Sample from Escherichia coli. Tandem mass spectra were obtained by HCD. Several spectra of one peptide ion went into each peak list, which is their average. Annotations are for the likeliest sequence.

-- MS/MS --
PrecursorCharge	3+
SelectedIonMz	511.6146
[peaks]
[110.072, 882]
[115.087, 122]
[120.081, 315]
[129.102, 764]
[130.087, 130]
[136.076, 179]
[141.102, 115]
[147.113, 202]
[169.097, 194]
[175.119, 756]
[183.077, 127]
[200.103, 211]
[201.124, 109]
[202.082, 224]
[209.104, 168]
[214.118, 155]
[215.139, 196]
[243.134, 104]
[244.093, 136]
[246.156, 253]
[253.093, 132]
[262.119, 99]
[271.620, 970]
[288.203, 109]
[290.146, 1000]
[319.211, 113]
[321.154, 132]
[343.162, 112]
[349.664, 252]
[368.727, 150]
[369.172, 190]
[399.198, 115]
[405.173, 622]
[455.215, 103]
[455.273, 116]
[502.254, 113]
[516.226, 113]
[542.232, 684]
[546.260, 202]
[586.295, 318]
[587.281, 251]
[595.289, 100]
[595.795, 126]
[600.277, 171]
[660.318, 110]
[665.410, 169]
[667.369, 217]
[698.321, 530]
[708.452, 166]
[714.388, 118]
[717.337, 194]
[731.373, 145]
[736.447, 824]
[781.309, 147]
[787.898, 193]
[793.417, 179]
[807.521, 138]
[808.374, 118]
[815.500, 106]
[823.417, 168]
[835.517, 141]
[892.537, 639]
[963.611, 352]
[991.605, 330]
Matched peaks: imm H = 110.072, y1 = 175.119, b2-NH3 = 183.077, b2 = 200.103, int. HN[Deamidated] = 253.093, y4²⁺ = 271.620, y2 = 290.146, y5²⁺ = 321.154, y6²⁺ = 349.664, b7²⁺ = 368.727, y7²⁺ = 399.198, y3 = 405.173, b4 = 455.273, y4 = 542.232, b6 = 665.410, y12²⁺ = 667.369, y6 = 698.321, a7 = 708.452, b7 = 736.447, a8 = 807.521, b8 = 835.517, b9 = 892.537, a10 = 963.611, b10 = 991.605
Call: AQVRPLAVGVHN[Deamidated]DR
Reliability: 0.99
Runners-up: none in contention
PTMs: deamidation on N12; Calculated monoisotopic mass: 1531.8219 Da; Explained intensity: 58%; From protein: Bifunctional aspartokinase/homoserine dehydrogenase 2 (metL, P00562); Position in protein: 344-357; Order not fixed by the main ion series: A1-Q2, V3-R4, P5-L6